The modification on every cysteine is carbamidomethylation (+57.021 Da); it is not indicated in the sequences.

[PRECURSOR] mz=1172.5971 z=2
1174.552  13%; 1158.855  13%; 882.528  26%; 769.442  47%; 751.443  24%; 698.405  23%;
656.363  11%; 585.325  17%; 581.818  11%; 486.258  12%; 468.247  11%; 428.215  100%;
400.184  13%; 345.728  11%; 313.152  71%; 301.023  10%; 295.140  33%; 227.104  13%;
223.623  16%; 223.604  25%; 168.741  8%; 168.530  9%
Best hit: TAAELVLALSSPTTASAASSSPSQP 90%
Modified residues: none
Mass error: -0.4 ppm
Intensity explained: 69%
Bond coverage: 6 of 24
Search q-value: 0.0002
Peak identities: 428.215 y4+ | 313.152 y3-H2O+ | 769.442 b8+ | 882.528 b9+ | 751.443 b8-H2O+ | 698.405 b7+ | 585.325 b6+ | 227.104 y2-NH3+ | 400.184 internal SPSQ | 486.258 b5+ | 468.247 b5-H2O+

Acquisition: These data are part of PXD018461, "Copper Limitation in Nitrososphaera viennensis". Sample from Nitrososphaera viennensis EN76. Conditions of this sample: strain: EN76; material: cells; treatment: copper limitation (TETA chelator); time: 13 days; extract: TRIzol protein extract. Proteolysis: trypsin. Run on Q Exactive Plus. Note that fragments of known charge are reported as if singly charged.